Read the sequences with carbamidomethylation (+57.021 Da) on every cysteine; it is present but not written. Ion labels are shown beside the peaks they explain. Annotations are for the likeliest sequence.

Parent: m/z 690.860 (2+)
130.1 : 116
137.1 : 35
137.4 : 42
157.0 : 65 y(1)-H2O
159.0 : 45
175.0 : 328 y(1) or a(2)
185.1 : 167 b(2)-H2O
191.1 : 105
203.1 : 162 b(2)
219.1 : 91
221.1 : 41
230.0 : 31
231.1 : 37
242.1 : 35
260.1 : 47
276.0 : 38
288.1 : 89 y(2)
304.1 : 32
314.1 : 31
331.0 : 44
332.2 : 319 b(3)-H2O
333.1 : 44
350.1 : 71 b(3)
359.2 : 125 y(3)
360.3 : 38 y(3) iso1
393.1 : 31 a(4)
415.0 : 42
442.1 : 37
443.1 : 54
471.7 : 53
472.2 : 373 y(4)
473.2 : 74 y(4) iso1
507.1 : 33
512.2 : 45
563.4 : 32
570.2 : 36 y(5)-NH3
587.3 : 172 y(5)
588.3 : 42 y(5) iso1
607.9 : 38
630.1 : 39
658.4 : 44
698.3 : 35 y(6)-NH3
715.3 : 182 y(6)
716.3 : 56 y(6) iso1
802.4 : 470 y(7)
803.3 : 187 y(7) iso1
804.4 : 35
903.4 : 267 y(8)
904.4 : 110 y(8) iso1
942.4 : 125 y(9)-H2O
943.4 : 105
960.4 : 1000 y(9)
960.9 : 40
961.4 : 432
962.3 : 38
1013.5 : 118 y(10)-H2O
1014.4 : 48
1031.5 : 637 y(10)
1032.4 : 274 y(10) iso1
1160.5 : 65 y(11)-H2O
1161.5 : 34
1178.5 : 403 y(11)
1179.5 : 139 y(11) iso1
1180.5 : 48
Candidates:
#1 TTFAGTSQDLAIR: almost certain
Modified residues: none | Formula: C59H97N17O21 | Share of listed intensity explained: 75% | Bonds covered: 10 of 12 | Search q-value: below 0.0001 | Source protein: DUF3086 domain-containing protein (Tery_3051, Q10ZX5) | Protein positions: 145-157 | Observed mass: 1379.705 Da | Residues whose order the peaks leave open: I12-R13

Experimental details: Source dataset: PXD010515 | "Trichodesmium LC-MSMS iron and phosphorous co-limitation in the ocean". Taxonomy: Trichodesmium erythraeum IMS101. Recorded for this sample: strain: IMS101. Proteolysis was carried out with trypsin. MS used: Orbitrap Fusion. Fragment tolerance: 0.5 m/z.